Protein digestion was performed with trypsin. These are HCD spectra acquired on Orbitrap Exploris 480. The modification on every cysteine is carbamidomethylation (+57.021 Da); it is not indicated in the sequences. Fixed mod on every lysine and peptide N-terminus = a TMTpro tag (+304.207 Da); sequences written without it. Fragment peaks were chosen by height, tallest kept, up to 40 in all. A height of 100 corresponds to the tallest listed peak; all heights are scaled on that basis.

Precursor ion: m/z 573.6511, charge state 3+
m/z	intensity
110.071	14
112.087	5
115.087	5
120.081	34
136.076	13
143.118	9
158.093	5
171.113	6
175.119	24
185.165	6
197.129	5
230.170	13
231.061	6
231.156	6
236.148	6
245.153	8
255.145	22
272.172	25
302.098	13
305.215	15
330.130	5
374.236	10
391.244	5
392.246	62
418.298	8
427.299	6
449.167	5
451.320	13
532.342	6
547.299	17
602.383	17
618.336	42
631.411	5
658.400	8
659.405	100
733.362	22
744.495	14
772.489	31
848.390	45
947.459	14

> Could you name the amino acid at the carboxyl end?
R = arginine.

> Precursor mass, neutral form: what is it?
(m/z − 1.00728) × 3 = 1717.931 Da.

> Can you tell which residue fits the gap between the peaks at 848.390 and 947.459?
A difference of 99.069 is observed; it matches valine (V), residue mass 99.068.

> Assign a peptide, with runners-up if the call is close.
SPLGLVDDAFQPR
Certainty: 99%

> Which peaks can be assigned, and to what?
ion	m/z
b4	659.405
b1	392.246
y7	848.390
y5	618.336
imm. F	120.081
b5	772.489
y2	272.172
y1	175.119
y6	733.362
y2-NH3	255.145
b3	602.383
y4	547.299
tag ion	305.215
y8	947.459
a5	744.495
internal DDA	302.098
internal LG-CO	143.118
internal DD	231.061
internal LG	171.113
imm. R-NH3	112.087
y1-NH3	158.093
internal VDD	330.130
a4	631.411
internal DDAF	449.167

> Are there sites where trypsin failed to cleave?
Zero missed sites.

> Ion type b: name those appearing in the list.
b1, b3, b4 and b5.

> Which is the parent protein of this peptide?
Isoform 2 of Synaptopodin-2 (SYNPO2, Q9UMS6-2), residues 1138 to 1150.